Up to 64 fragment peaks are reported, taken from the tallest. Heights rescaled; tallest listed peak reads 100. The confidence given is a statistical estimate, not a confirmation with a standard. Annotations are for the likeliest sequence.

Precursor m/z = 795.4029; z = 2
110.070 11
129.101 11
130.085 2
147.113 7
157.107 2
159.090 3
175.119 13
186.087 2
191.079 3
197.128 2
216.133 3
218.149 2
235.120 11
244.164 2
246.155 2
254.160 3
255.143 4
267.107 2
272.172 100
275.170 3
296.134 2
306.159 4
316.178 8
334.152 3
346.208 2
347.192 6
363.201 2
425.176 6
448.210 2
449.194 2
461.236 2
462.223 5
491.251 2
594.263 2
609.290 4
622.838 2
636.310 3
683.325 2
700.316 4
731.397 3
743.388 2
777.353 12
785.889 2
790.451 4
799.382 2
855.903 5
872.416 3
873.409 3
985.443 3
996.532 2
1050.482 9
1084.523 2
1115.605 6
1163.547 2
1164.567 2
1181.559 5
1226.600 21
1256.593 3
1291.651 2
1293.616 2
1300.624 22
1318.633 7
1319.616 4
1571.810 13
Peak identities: y2 at 272.17 | b11-H2O at 1300.62 | y1 at 175.12 | imm(H) at 110.07 | b2 at 235.12 | b3-H2O at 316.18 | b11 at 1318.63 | y2-NH3 at 255.14 | imm(W) at 159.09 | y2-H2O at 254.16 | y1-H2O at 157.11 | b5 at 683.33 | internal-PV at 197.13
Leading candidate: HPVWYHNVVADPR (0.90)
Elemental formula: C74H104N22O18; Calculated mass: 1588.7899 Da; Precursor mass error: +0.9 ppm; Explained intensity: 48%; Protein: Nitroreductase (SRIMR7_00860, A0ABY3YWQ8); Protein positions: 77-89; Species: Streptomyces rimosus

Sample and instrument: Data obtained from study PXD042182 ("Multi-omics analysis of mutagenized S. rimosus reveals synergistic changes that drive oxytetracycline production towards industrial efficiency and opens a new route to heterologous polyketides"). The sample analysed here came from Streptomyces rimosus subsp. rimosus. The proteins underwent trypsin digestion. Spectrometer: Q Exactive HF. The software merged each recognised isotope cluster into one peak at charge 1.